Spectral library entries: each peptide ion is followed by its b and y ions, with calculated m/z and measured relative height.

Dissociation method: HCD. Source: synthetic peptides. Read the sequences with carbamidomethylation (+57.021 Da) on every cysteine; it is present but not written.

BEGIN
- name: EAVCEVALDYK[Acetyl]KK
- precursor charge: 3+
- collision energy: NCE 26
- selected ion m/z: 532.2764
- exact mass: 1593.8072
147.113 (4)(y_1) 201.087 (8)(b_2)
300.155 (2)(b_3) 304.692 (8)(y_4^2)
362.205 (4)(y_5^2) 418.747 (4)(y_6^2)
454.266 (20)(y_7^2) 503.800 (18)(y_8^2)
568.322 (31)(y_9^2) 608.377 (2)(y_4)
648.337 (100)(y_10^2) 697.871 (22)(y_11^2)
723.404 (8)(y_5) 733.390 (1)(y_12^2)
836.488 (6)(y_6) 907.525 (11)(y_7)
1006.593 (2)(y_8)
END

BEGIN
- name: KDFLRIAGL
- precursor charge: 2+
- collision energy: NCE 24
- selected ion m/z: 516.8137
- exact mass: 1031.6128
132.102 (12)(y_1) 189.123 (7)(y_2)
244.129 (13)(b_2) 260.160 (3)(y_3)
373.245 (4)(y_4) 387.237 (3)(b_6^2)
391.198 (4)(b_3) 422.756 (24)(b_7^2)
451.266 (9)(b_8^2) 504.282 (3)(b_4)
529.346 (8)(y_5) 642.430 (10)(y_6)
660.383 (3)(b_5) 773.467 (12)(b_6)
789.498 (42)(y_7) 844.504 (5)(b_7)
901.525 (3)(b_8) 904.525 (100)(y_8)
END

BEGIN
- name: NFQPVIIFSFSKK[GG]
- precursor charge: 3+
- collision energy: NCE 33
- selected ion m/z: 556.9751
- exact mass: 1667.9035
261.156 (26)(y_1) 262.119 (23)(b_2)
312.179 (2)(y_4^2) 355.695 (3)(y_5^2)
389.251 (29)(y_2) 390.177 (58)(b_3)
429.229 (5)(y_6^2) 476.283 (49)(y_3)
487.230 (6)(b_4) 586.298 (23)(b_5)
623.351 (48)(y_4) 640.374 (8)(y_10^2)
699.382 (43)(b_6) 710.383 (100)(y_5)
812.466 (16)(b_7) 857.452 (88)(y_6)
970.536 (31)(y_7) 1083.620 (17)(y_8)
1182.688 (3)(y_9) 1279.741 (2)(y_10)
END

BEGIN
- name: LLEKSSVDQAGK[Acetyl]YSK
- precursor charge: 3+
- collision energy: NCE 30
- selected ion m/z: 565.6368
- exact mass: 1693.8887
147.113 (16)(y_1) 227.175 (22)(b_2)
234.145 (11)(y_2) 348.190 (8)(y_6^2)
397.208 (16)(y_3) 412.219 (2)(y_7^2)
469.733 (3)(y_8^2) 500.769 (2)(b_9^2)
567.314 (8)(y_4) 571.345 (2)(b_5)
624.335 (44)(y_5) 658.377 (7)(b_6)
670.346 (12)(y_12^2) 695.372 (100)(y_6)
734.868 (43)(y_13^2) 757.445 (17)(b_7)
791.410 (26)(y_14^2) 823.431 (14)(y_7)
872.472 (7)(b_8) 938.458 (29)(y_8)
1037.526 (2)(y_9) 1124.558 (3)(y_10)
1211.590 (9)(y_11)
END

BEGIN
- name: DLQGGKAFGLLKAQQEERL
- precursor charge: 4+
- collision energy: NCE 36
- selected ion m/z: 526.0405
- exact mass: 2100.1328
132.102 (25)(y_1) 229.118 (62)(b_2)
288.203 (12)(y_2) 357.177 (8)(b_3)
417.246 (29)(y_3) 501.272 (54)(y_8^2)
544.314 (12)(y_14^3) 546.288 (29)(y_4)
557.814 (46)(y_9^2) 563.321 (17)(y_15^3)
582.328 (96)(y_16^3) 599.315 (17)(b_6)
614.356 (17)(y_10^2) 614.856 (8)(b_12^2)
625.015 (33)(y_17^3) 642.867 (67)(y_11^2)
670.352 (12)(b_7) 674.347 (42)(y_5)
714.404 (12)(b_14^2) 716.401 (79)(y_12^2)
751.920 (67)(y_13^2) 802.405 (46)(y_6)
844.478 (8)(y_15^2) 872.989 (8)(y_16^2)
873.442 (100)(y_7) 874.442 (38)(b_9)
1001.537 (29)(y_8) 1114.621 (8)(y_9)
END

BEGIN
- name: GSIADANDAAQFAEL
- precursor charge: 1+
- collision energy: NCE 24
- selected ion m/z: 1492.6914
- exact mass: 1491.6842
607.309 (20)(y_5) 678.346 (11)(y_6)
744.316 (19)(b_8) 749.383 (9)(y_7)
815.353 (34)(b_9) 886.390 (45)(b_10)
978.453 (14)(y_9) 1014.449 (74)(b_11)
1049.490 (11)(y_10) 1161.517 (100)(b_12)
1232.554 (85)(b_13) 1235.554 (10)(y_12)
1361.597 (92)(b_14)
END

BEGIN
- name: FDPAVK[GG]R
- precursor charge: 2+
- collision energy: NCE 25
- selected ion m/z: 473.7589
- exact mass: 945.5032
263.103 (9)(b_2) 342.711 (100)(y_5^2)
400.225 (3)(y_6^2) 417.257 (2)(y_2)
516.325 (4)(y_3) 587.362 (4)(y_4)
684.415 (22)(y_5) 799.442 (1)(y_6)
END

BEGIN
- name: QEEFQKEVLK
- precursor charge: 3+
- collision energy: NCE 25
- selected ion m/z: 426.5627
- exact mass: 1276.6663
147.113 (41)(y_1) 258.108 (4)(b_2)
260.197 (22)(y_2) 308.705 (26)(y_5^2)
359.265 (18)(y_3) 372.734 (19)(y_6^2)
446.269 (100)(y_7^2) 460.211 (3)(b_7^2)
488.308 (31)(y_4) 509.746 (2)(b_8^2)
510.790 (65)(y_8^2) 534.219 (4)(b_4)
575.311 (24)(y_9^2) 616.403 (20)(y_5)
744.461 (5)(y_6) 891.530 (2)(y_7)
1018.484 (1)(b_8)
END

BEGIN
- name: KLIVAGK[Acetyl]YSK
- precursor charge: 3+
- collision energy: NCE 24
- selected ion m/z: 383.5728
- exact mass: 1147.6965
147.113 (16)(y_1) 199.108 (5)(y_3^2)
234.145 (23)(y_2) 242.186 (5)(b_2)
263.192 (1)(b_5^2) 284.160 (6)(y_4^2)
312.671 (11)(y_5^2) 348.190 (14)(y_6^2)
355.270 (50)(b_3) 397.208 (51)(y_3)
454.339 (83)(b_4) 525.376 (13)(b_5)
567.314 (22)(y_4) 582.397 (5)(b_6)
624.335 (100)(y_5) 695.372 (53)(y_6)
752.503 (5)(b_7) 794.441 (2)(y_7)
END